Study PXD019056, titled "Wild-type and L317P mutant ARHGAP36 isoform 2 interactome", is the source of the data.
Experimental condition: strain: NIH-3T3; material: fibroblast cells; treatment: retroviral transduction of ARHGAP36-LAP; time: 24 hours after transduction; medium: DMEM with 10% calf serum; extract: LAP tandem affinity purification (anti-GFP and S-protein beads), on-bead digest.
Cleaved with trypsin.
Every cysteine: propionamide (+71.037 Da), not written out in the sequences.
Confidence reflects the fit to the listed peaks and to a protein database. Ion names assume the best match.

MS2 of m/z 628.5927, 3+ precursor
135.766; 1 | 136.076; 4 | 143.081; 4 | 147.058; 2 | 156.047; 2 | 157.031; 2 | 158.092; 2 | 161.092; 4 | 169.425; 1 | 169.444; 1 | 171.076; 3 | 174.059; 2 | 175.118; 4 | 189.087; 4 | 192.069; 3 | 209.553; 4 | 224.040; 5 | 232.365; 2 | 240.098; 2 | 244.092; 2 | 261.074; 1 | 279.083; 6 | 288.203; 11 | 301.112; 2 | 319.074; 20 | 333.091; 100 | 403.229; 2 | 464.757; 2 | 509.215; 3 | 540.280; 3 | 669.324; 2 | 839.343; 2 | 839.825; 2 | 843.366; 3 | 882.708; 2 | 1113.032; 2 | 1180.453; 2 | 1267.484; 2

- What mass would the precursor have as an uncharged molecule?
  First m/z − 1.00728, then × 3: 1882.756 Da.

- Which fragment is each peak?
    175.12 y1
  288.20 y2
  403.23 y3
  540.28 y4
  669.32 y5
  843.37 y6
  509.22 y7(2+)
  189.09 b2
  158.09 y1-NH3
  839.34 y13-H2O(2+)
  839.83 y13-NH3(2+)
  171.08 b2-H2O
  161.09 a2
  301.11 internal QDG
  136.08 imm(Y)

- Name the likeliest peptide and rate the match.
  STQDGQSYCCEHDLR
Certainty: firm

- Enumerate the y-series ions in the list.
  y1, y2, y3, y4, y5, y6 and y7.

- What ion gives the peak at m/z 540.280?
  That peak, m/z 540.280, is y4: the last 4 residues (HDLR), charge 1+.

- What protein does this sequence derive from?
  Histone-lysine N-methyltransferase NSD2 (Nsd2, Q8BVE8), residues 1315 to 1329.

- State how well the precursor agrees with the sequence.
  The deviation from the calculated m/z of 628.5931 is -0.6 ppm.